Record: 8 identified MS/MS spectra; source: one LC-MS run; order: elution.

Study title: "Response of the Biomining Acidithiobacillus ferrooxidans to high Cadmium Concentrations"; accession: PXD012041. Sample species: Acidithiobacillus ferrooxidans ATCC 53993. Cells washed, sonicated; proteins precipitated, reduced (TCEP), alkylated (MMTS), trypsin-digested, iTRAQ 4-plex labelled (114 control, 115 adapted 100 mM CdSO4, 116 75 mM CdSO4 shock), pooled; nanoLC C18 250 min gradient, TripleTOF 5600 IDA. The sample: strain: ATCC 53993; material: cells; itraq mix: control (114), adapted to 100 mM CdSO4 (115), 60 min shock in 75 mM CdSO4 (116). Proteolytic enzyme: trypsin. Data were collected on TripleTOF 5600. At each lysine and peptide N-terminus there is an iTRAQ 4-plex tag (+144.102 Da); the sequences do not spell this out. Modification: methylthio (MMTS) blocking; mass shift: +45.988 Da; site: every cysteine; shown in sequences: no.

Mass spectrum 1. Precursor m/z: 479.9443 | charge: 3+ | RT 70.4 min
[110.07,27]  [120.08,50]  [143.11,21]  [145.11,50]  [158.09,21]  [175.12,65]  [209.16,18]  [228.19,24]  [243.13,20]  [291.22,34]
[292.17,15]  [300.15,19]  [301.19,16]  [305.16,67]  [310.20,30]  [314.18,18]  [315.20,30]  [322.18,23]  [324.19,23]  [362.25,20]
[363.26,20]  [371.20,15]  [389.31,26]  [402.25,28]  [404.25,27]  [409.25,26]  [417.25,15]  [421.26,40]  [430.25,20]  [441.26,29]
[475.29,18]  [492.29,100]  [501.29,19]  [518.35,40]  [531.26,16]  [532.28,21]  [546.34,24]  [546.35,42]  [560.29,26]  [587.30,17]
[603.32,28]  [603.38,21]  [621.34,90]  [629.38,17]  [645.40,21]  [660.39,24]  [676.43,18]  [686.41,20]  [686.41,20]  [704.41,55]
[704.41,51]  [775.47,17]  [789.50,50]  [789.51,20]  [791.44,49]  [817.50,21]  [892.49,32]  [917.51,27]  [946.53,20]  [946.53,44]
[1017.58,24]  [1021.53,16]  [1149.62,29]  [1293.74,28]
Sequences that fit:
  KETGLEAVFR, confident
PTMs: only the fixed ones
Chemical formula: C59[13C]6H108N16[15N]2O18
Theoretical neutral mass: 1436.8231 Da
Precursor error: -8.4 ppm
Explained intensity: 52%
Precursor neutral mass: 1436.811 Da
What each peak is:
  120.08 immonium F
  158.09 y(1)-17
  175.12 y(1)
  209.16 b(1)^2+
  243.13 LE internal
  305.16 y(2)-17
  315.20 b(3)-18^2+
  322.18 y(2)
  389.31 a(1)
  409.25 b(5)^2+
  421.26 y(3)
  492.29 y(4)
  518.35 a(2)
  546.35 b(2)
  603.32 y(5)-18
  621.34 y(5)
  629.38 b(3)-18
  686.41 b(4)-18
  704.41 b(4)
  789.51 a(5)
  791.44 y(7)
  817.50 b(5)
  892.49 y(8)
  946.53 b(6)
  1017.58 b(7)
  1021.53 y(9)

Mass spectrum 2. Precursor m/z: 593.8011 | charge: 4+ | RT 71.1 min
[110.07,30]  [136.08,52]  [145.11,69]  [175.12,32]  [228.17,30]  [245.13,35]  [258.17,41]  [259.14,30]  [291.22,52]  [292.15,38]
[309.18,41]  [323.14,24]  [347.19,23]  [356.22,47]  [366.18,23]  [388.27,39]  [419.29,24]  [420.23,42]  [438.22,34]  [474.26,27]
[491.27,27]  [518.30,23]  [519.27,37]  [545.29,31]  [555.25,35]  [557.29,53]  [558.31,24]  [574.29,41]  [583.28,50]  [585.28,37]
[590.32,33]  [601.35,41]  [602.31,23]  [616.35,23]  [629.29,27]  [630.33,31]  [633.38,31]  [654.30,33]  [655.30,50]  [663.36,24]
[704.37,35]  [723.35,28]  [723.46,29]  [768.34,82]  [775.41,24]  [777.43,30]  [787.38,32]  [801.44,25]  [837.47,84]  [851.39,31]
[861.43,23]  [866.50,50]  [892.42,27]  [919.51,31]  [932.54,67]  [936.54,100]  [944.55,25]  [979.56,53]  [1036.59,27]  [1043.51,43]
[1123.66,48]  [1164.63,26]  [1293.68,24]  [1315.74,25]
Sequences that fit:
  M(+15.99)QYANPNTEGAVVNFKER, fairly confident
PTMs: oxidation on M1
Chemical formula: C97[13C]6H162N28[15N]2O32S
Theoretical neutral mass: 2371.1834 Da
Precursor error: -3.4 ppm
Explained intensity: 25%
Precursor neutral mass: 2371.175 Da
What each peak is:
  136.08 immonium Y
  175.12 y(1)
  292.15 b(1)
  518.30 y(7)^2+
  519.27 b(3)-64
  583.28 b(3)
  654.30 b(4)
  663.36 NFKE internal
  768.34 b(5)
  837.47 y(5)
  919.51 y(6)-17
  936.54 y(6)

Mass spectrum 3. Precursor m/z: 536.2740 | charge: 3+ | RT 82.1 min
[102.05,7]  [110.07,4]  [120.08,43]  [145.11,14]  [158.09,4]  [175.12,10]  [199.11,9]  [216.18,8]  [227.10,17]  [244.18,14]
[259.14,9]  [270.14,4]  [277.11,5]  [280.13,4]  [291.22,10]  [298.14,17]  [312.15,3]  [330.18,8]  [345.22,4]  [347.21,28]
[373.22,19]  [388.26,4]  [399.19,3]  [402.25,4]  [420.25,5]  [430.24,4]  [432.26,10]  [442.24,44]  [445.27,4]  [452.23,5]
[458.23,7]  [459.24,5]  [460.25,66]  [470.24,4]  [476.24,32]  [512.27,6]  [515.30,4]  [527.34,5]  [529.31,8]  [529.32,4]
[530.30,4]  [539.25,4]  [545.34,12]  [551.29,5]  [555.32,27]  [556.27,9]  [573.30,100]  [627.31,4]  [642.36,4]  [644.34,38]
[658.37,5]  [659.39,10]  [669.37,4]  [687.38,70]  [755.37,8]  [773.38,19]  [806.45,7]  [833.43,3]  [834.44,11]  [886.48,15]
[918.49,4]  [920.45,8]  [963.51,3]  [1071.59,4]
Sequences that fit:
  VESINFEAPEATR, confident
PTMs: only the fixed ones
Chemical formula: C67[13C]3H111N18[15N]O24
Theoretical neutral mass: 1605.8120 Da
Precursor error: -7.4 ppm
Explained intensity: 80%
Precursor neutral mass: 1605.800 Da
What each peak is:
  102.05 immonium E
  120.08 immonium F
  145.11 whole tag
  158.09 y(1)-17
  175.12 y(1)
  199.11 PE-28 internal
  216.18 a(1)
  227.10 PE internal
  244.18 b(1)
  259.14 y(2)-17
  330.18 y(3)-17
  345.22 a(2)
  347.21 y(3)
  373.22 b(2)
  399.19 PEAT internal
  432.26 a(3)
  442.24 b(3)-18
  458.23 y(4)-18
  460.25 b(3)
  476.24 y(4)
  555.32 b(4)-18
  556.27 y(5)-17
  573.30 y(5)
  627.31 y(6)-17
  644.34 y(6)
  659.39 a(5)
  669.37 b(5)-18
  687.38 b(5)
  755.37 y(7)-18
  773.38 y(7)
  806.45 a(6)
  834.44 b(6)
  920.45 y(8)
  963.51 b(7)

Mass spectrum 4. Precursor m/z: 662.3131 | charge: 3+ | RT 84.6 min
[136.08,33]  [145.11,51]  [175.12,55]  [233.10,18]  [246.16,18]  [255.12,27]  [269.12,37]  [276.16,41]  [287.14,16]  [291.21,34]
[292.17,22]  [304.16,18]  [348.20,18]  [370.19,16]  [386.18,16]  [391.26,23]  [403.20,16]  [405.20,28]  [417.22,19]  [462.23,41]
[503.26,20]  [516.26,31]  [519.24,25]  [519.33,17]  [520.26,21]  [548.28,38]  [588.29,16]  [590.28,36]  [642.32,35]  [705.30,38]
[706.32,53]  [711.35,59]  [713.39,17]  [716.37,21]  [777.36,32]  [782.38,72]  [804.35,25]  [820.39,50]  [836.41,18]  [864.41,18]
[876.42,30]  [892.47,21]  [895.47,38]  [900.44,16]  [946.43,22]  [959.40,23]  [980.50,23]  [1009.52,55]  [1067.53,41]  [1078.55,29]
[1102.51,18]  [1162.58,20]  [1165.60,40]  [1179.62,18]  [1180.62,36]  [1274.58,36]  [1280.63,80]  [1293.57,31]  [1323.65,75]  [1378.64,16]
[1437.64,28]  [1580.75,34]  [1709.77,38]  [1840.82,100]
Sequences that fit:
  MEGGADDRNIAYMIER, confident
PTMs: only the fixed ones
Chemical formula: C79[13C]3H133N24[15N]O28S2
Theoretical neutral mass: 1983.9264 Da
Precursor error: -4.5 ppm
Explained intensity: 39%
Precursor neutral mass: 1983.917 Da
What each peak is:
  136.08 immonium Y
  175.12 y(1)
  304.16 y(2)
  462.23 NIAY internal
  519.24 b(4)
  548.28 y(4)
  590.28 b(5)
  705.30 b(6)
  711.35 y(5)
  782.38 y(6)
  895.47 y(7)
  959.40 b(8)-17
  1009.52 y(8)
  1165.60 y(9)
  1274.58 b(11)
  1280.63 y(10)
  1378.64 y(11)-17
  1437.64 b(12)
  1580.75 y(14)
  1709.77 y(15)

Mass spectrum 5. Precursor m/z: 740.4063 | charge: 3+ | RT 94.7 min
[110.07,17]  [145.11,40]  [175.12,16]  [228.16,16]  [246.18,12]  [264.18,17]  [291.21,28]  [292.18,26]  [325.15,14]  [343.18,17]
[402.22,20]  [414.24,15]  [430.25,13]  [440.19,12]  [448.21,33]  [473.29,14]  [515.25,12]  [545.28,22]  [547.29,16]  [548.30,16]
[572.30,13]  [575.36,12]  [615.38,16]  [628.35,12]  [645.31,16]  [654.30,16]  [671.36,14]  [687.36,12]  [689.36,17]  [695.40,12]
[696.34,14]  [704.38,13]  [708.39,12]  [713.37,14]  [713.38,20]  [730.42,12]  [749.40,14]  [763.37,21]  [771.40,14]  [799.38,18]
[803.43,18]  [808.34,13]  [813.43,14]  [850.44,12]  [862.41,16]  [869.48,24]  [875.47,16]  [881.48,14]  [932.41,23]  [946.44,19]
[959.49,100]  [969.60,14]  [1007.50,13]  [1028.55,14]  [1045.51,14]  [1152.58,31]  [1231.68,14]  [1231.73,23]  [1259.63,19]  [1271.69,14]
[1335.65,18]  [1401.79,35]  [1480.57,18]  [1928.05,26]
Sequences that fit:
  FPASSAIGIKPVSVEGSER, confident
PTMs: only the fixed ones
Chemical formula: C93[13C]6H163N25[15N]2O30
Theoretical neutral mass: 2218.2201 Da
Precursor error: -10.4 ppm
Explained intensity: 26%
Precursor neutral mass: 2218.197 Da
What each peak is:
  175.12 y(1)
  264.18 a(1)
  448.21 y(4)
  687.36 b(6)-18
  763.37 y(7)
  862.41 y(8)
  875.47 b(8)
  959.49 y(9)
  1231.68 y(10)
  1401.79 y(12)
  1928.05 y(18)

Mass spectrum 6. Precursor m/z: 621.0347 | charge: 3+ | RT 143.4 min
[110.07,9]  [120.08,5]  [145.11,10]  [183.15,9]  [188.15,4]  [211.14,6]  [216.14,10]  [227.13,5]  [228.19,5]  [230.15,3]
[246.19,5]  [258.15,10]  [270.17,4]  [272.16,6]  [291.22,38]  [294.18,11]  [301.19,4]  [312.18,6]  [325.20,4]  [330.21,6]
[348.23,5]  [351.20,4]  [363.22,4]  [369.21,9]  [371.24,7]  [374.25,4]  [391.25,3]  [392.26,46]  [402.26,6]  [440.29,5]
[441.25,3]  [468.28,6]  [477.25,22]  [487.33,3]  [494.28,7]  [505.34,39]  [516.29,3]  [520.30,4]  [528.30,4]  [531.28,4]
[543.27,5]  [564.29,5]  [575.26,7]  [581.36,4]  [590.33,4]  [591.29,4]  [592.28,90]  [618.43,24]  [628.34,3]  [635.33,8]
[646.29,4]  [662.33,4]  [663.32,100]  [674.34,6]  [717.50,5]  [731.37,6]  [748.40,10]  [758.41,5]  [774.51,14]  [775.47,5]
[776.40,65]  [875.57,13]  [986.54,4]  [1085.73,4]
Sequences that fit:
  AFNDALPLTGVILTK, confident
PTMs: only the fixed ones
Chemical formula: C81[13C]6H145N19[15N]2O23
Theoretical neutral mass: 1860.0964 Da
Precursor error: -7.6 ppm
Explained intensity: 76%
Precursor neutral mass: 1860.082 Da
What each peak is:
  120.08 immonium F
  145.11 whole tag
  188.15 a(1)
  211.14 LP internal
  216.14 b(1)
  258.15 TGV internal
  291.22 y(1)
  363.22 b(2)
  369.21 PLTG internal
  374.25 y(2)-18
  392.26 y(2)
  468.28 PLTGV internal
  477.25 b(3)
  487.33 y(3)-18
  505.34 y(3)
  564.29 a(4)
  575.26 b(4)-17
  581.36 PLTGVI internal
  592.28 b(4)
  618.43 y(4)
  635.33 a(5)
  646.29 b(5)-17
  663.32 b(5)
  717.50 y(5)
  758.41 b(6)-18
  774.51 y(6)
  776.40 b(6)
  875.57 y(7)
  986.54 b(8)
  1085.73 y(9)

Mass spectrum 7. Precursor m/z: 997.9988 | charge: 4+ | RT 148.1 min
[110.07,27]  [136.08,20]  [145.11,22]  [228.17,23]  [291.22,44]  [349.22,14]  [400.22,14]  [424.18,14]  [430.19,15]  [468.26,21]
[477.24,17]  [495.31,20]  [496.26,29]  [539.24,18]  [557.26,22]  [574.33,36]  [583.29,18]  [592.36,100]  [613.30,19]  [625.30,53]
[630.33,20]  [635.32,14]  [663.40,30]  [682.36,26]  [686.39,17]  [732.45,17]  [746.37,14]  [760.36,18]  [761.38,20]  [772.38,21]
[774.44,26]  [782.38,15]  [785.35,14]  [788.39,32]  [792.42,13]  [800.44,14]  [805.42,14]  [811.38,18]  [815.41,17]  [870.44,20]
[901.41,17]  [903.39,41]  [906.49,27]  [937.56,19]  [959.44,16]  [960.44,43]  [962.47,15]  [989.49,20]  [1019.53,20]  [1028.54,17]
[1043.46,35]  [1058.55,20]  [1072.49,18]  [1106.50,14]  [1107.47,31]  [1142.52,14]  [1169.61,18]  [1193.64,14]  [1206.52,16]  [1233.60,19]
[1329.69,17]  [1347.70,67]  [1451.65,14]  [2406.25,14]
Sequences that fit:
  FGFEYNGM(+15.99)VLHEYYFAQLKPGSSIDQAPGFK, fairly confident
PTMs: oxidation on M8
Chemical formula: C179[13C]9H270N41[15N]3O50S
Theoretical neutral mass: 3987.9871 Da
Precursor error: -5.3 ppm
Explained intensity: 31%
Precursor neutral mass: 3987.966 Da
What each peak is:
  110.07 immonium H
  291.22 y(1)
  495.31 y(3)
  592.36 y(4)
  625.30 b(4)
  663.40 y(5)
  774.44 y(6)-17
  906.49 y(7)
  959.44 b(7)
  1193.64 y(10)
  1233.60 b(30)^3+
  1329.69 y(12)-18
  1347.70 y(12)

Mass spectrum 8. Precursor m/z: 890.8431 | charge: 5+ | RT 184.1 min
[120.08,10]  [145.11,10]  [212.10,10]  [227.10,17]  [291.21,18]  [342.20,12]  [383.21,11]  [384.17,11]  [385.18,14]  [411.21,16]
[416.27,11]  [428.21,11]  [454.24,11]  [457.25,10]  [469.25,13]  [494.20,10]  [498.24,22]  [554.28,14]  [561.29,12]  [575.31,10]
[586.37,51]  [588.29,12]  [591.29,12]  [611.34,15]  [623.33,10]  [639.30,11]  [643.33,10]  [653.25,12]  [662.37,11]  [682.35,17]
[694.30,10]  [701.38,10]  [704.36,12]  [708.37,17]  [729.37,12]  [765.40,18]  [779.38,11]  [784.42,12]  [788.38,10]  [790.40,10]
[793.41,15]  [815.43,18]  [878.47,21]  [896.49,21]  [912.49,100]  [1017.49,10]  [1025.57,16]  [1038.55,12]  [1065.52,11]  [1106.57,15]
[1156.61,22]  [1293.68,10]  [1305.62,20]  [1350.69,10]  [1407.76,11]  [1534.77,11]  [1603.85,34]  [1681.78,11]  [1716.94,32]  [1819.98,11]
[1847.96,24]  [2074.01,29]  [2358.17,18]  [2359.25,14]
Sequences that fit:
  HTDLATLPRPQTQIMINLGNPEIAFQTCMLPNDGIGLAR, fairly confident
PTMs: only the fixed ones
Chemical formula: C190[13C]3H317N54[15N]O57S4
Theoretical neutral mass: 4449.2551 Da
Precursor error: -17.1 ppm
Explained intensity: 56%
Precursor neutral mass: 4449.179 Da
What each peak is:
  120.08 immonium F
  212.10 NP internal
  342.20 y(7)-18^2+
  383.21 b(6)-18^2+
  416.27 y(4)
  498.24 b(3)
  586.37 y(6)
  682.35 b(5)
  701.38 y(7)
  708.37 PRPQTQ internal
  765.40 b(6)-18
  815.43 y(8)
  878.47 b(7)-18
  896.49 b(7)
  912.49 y(9)
  1025.57 y(10)
  1156.61 y(11)
  1305.62 y(12)
  1603.85 b(13)
  1681.78 y(15)
  1716.94 b(14)
  1819.98 a(15)
  1847.96 b(15)
  2074.01 y(19)-18
  2358.17 y(22)-18
  2359.25 b(20)